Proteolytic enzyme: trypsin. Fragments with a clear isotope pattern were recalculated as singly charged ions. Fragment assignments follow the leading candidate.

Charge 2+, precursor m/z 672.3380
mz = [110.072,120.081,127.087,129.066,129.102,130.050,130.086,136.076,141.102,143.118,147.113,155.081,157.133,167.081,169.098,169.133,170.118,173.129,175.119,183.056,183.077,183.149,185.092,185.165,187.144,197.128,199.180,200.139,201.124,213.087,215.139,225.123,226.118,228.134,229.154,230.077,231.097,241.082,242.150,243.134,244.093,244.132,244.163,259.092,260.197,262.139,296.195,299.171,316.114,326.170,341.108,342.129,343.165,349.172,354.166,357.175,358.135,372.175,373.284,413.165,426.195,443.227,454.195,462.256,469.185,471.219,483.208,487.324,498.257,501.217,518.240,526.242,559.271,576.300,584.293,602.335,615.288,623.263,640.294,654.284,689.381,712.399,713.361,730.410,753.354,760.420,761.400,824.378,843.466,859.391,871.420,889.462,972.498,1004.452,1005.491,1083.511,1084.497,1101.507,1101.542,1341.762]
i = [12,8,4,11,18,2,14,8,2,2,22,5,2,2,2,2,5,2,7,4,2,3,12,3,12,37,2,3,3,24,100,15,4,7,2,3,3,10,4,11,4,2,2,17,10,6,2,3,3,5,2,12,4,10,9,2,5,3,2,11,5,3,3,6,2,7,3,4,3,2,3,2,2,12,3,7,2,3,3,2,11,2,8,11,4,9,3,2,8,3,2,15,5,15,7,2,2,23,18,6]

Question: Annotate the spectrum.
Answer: 147.11: y1+ +K, 262.14: y2+ +D, 349.17: y3+ +S, 462.26: y4+ +L, 576.30: y5+ +N, 689.38: y6+ +L, 760.42: y7+ +A, 889.46: y8+ +E, 1101.54: y10+ +PD, 243.13: b2+ +EI, 129.10: y1-H2O+, 130.09: y1-NH3+, 244.13: y2-H2O+, 559.27: y5-NH3+, 225.12: b2-H2O+, 215.14: a2+, 299.17: int(ALN), 316.11: int(DEA), 326.17: int(IPD), 342.13: int(PDE), 413.17: int(PDEA), 640.29: int(PDEALN)

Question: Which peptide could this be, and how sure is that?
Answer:
1. EIPDEALNLSDK	high